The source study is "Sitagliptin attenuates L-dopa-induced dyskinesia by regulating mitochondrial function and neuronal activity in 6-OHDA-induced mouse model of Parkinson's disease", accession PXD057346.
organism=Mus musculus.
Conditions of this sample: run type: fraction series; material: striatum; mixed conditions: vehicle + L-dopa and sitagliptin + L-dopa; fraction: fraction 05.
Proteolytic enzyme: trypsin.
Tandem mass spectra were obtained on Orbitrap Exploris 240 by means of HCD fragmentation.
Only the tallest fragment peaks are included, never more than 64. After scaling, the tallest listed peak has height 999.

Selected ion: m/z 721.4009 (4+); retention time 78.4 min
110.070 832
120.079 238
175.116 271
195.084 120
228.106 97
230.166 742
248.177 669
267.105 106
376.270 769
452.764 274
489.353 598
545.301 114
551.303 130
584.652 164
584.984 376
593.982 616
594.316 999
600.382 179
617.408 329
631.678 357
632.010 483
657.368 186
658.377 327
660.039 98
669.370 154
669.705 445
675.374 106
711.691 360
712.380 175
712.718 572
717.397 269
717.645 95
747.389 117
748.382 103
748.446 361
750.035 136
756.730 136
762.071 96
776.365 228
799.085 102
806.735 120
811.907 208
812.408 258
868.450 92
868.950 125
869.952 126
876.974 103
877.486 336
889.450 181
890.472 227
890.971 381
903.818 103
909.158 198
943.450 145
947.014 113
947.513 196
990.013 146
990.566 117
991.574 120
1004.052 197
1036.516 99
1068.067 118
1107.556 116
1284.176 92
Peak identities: 230.17: whole tag, 376.27: y_1+, 452.76: b_4++, 489.35: y_2+, 593.98: b_9+++, 594.32: b_9+++ iso1, 600.38: y_3-NH3+, 617.41: y_3+, 631.68: b_10+++, 632.01: b_10+++ iso1, 669.37: b_11+++, 712.38: b_12+++, 748.45: y_4+, 877.49: y_5+, 890.47: b_9++, 890.97: b_9++ iso1, 947.01: b_10++, 947.51: b_10++ iso1, 990.57: y_6+, 991.57: y_6+ iso1, 1068.07: b_12++
Assignment: (tmt)-AMK(tmt)DEEK(tmt)MEILEMQLK(tmt)
ID confidence: high, 99%
Alternatives: none in contention
PTMs: a TMT 6/10/11-plex tag on the N-terminus, a TMT 6/10/11-plex tag on K3, a TMT 6/10/11-plex tag on K7 and a TMT 6/10/11-plex tag on K16 | Formula: C115[13C]16H224N24[15N]4O36S3 | Backbone bonds with an ion: 8 of 15 | Precursor neutral mass: 2881.574 Da | Order taken from the database: A1-D4, E5-E9